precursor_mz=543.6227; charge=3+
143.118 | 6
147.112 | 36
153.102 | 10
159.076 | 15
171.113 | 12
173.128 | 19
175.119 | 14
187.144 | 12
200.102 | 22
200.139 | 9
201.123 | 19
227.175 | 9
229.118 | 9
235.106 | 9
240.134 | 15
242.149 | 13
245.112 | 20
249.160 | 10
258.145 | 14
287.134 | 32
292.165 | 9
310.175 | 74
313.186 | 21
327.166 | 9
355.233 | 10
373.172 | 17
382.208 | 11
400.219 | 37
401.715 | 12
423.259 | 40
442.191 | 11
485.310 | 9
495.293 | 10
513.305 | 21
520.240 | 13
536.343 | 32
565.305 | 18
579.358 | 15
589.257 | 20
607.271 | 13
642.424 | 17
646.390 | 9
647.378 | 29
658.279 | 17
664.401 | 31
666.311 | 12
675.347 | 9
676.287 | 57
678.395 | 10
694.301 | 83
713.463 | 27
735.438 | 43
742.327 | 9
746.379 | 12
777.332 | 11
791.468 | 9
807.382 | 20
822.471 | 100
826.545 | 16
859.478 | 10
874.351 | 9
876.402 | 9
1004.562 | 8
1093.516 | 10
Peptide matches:
- KEDFSSLSAQLLYK - 99%
Calculated mass: 1627.8457 Da | Cleavages seen: 12 of 13 | Neutral mass: 1627.846 Da
Fragment matches:
143.118 | 6 ?
147.112 | 36 y1
153.102 | 10 ?
159.076 | 15 internal SA
171.113 | 12 ?
173.128 | 19 internal SL-CO
175.119 | 14 ?
187.144 | 12 ?
200.102 | 22 internal AQ
200.139 | 9 ?
201.123 | 19 internal SL
227.175 | 9 internal LL
229.118 | 9 ?
235.106 | 9 internal FS
240.134 | 15 b2-H2O
242.149 | 13 internal QL
245.112 | 20 ?
249.160 | 10 ?
258.145 | 14 b2
287.134 | 32 internal SAQ
292.165 | 9 y2-H2O
310.175 | 74 y2
313.186 | 21 internal AQL
327.166 | 9 ?
355.233 | 10 internal QLL
373.172 | 17 b3
382.208 | 11 ?
400.219 | 37 internal LSAQ
401.715 | 12 ?
423.259 | 40 y3
442.191 | 11 ?
485.310 | 9 ?
495.293 | 10 ?
513.305 | 21 ?
520.240 | 13 b4
536.343 | 32 y4
565.305 | 18 ?
579.358 | 15 ?
589.257 | 20 b5-H2O
607.271 | 13 b5
642.424 | 17 ?
646.390 | 9 ?
647.378 | 29 y5-NH3
658.279 | 17 ?
664.401 | 31 y5
666.311 | 12 a6
675.347 | 9 ?
676.287 | 57 b6-H2O
678.395 | 10 ?
694.301 | 83 b6
713.463 | 27 ?
735.438 | 43 y6
742.327 | 9 ?
746.379 | 12 ?
777.332 | 11 ?
791.468 | 9 ?
807.382 | 20 b7
822.471 | 100 y7
826.545 | 16 ?
859.478 | 10 ?
874.351 | 9 ?
876.402 | 9 b8-H2O
1004.562 | 8 ?
1093.516 | 10 b10

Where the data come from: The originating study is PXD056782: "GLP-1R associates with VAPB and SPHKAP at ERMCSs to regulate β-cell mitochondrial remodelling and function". Source organism: Rattus norvegicus. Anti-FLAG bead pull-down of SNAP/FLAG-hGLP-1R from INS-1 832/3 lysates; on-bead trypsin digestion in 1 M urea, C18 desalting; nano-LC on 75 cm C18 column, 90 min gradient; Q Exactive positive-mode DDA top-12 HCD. Conditions of this sample: material: beta cell line (insulinoma cells); extract: anti-FLAG co-immunoprecipitate, on-bead tryptic digest. Proteolytic enzyme: trypsin. Instrument: Q Exactive; fragmentation: HCD.